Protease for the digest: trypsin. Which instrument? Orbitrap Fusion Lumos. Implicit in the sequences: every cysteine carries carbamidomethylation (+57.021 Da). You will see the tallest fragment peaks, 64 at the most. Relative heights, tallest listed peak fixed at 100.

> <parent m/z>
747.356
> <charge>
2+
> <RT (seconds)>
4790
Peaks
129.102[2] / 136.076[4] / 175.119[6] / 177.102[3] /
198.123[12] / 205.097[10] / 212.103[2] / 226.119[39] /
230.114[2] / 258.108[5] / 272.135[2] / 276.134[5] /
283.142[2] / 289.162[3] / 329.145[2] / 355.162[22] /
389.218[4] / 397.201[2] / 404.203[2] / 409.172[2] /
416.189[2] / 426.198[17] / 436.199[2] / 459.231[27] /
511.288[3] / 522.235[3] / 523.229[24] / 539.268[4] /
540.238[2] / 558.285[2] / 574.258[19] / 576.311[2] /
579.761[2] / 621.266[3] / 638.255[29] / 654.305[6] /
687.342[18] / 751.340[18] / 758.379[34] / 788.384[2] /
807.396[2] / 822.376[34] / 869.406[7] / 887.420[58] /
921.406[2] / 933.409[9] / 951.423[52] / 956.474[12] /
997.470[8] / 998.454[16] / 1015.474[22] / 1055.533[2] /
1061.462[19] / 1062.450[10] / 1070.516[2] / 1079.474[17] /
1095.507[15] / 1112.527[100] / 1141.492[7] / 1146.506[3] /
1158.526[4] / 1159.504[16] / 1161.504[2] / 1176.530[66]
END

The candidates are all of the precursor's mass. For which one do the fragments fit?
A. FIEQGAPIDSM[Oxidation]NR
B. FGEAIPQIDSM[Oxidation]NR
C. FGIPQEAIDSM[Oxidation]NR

Answer C: FGIPQEAIDSM[Oxidation]NR. Matching b and y ions: 6 for A, 7 for B and 12 for C.

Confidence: 0.99
Ion assignments: 1112.527 (y10-CH4SO) | 1176.530 (y10) | 887.420 (y8-CH4SO) | 951.423 (y8) | 822.376 (y7) | 758.379 (y7-CH4SO) | 638.255 (y5) | 459.231 (y4-CH4SO) | 523.229 (y4) | 355.162 (int PQE) | 1015.474 (y9-CH4SO) | 574.258 (y5-CH4SO) | 1061.462 (y9-H2O) | 751.340 (y6) | 687.342 (y6-CH4SO) | 426.198 (int PQEA) | 1079.474 (y9) | 1159.504 (y10-NH3) | 205.097 (b2) | 1062.450 (y9-NH3) | 933.409 (y8-H2O) | 175.119 (y1) | 654.305 (int PQEAID) | 1158.526 (y10-H2O) | 289.162 (y2) | 177.102 (a2) | 272.135 (y2-NH3) | 579.761 (y10-H2O^2) | 329.145 (int QEA) | 436.199 (y3) | 540.238 (y9^2)